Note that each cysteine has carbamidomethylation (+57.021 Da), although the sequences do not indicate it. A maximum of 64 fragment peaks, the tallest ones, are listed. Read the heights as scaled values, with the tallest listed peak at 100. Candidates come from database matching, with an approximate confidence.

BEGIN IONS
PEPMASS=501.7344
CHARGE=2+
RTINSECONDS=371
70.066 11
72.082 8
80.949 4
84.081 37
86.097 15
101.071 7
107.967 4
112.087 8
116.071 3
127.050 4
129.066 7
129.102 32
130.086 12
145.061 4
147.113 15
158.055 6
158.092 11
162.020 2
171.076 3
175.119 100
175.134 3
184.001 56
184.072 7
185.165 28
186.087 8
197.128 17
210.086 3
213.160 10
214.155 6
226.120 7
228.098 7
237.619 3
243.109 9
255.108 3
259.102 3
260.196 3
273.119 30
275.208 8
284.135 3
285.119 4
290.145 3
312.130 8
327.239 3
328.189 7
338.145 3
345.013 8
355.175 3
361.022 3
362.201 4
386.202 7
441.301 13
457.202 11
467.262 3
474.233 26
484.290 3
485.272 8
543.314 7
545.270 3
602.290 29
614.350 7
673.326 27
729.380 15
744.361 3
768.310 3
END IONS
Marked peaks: {"70.066": "imm. P", "112.087": "imm. R-NH3", "127.050": "b2-H2O", "145.061": "b2", "158.092": "y1-NH3", "175.119": "y1", "184.072": "b3-H2O", "186.087": "GGA internal", "259.102": "b4", "273.119": "SGGA internal", "312.130": "b5-H2O", "457.202": "y4-NH3", "474.233": "y4", "545.270": "y5", "602.290": "y6", "673.326": "y7", "744.361": "y8"}
Peptide: GSGGAAGAP(+15.99)GER, probability 0.70; else something else, probability 0.30
Observed mass: 1001.454 Da

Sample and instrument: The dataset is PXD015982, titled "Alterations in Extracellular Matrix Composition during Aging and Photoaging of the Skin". The sample under study is from Homo sapiens. The sample: material: skin, hip; extract: cellular fraction (NaCl/CHAPS). Enzymatic digestion was performed using trypsin. Run on LTQ Orbitrap Velos.